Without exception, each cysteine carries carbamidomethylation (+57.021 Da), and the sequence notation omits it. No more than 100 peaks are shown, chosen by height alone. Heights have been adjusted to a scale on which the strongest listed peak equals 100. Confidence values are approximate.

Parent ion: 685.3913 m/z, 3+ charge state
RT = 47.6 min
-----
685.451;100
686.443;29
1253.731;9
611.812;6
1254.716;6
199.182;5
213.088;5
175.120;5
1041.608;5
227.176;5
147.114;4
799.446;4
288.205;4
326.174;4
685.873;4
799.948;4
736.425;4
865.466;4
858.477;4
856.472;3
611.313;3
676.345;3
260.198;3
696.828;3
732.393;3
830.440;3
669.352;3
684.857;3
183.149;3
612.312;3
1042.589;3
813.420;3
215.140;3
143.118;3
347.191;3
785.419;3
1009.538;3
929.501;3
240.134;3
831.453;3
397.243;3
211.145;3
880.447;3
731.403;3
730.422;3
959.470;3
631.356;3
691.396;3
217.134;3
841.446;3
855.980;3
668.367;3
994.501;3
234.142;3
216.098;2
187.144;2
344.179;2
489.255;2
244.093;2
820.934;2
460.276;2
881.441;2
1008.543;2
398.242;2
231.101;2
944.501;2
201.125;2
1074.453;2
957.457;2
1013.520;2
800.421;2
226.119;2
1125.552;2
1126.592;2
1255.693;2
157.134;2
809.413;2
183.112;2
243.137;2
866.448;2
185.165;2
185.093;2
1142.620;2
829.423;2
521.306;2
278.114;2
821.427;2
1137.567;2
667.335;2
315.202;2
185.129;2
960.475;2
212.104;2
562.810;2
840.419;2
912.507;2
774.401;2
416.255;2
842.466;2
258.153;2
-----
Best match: ETLLSEKPNLAQVELELK
Est. probability: 0.99
Runners-up: nothing close
Mods: none
Monoisotopic mass: 2053.1307 Da
Precursor mass error: +10.4 ppm
Explained intensity: 15%
Backbone bonds with an ion: 11 of 17
Protein's organism: Homo sapiens
Order not shown by the fragments: E1-T2, S5-E6, P8-N9, L10-A11, E14-E16
Assigned peaks:
mz,ion
1253.731,y11
213.088,b2-H2O
147.114,y1
799.446,y14²⁺
326.174,b3-H2O
799.948,y14²⁺ iso1
858.477,y7
260.198,y2
1042.589,y9
730.422,y6
631.356,y5
691.396,y12²⁺
841.446,y7-NH3
855.980,y15²⁺
994.501,b9-H2O
344.179,b3
231.101,b2
912.507,y8-NH3

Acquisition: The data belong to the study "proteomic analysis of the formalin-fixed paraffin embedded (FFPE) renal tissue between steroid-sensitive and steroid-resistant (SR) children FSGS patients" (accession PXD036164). Origin (species): Homo sapiens. Sample conditions: material: kidney biopsy, formalin-fixed paraffin-embedded; clinical group: focal segmental glomerulosclerosis (children). Digest: trypsin. How were the spectra acquired? On Q Exactive HF, using HCD.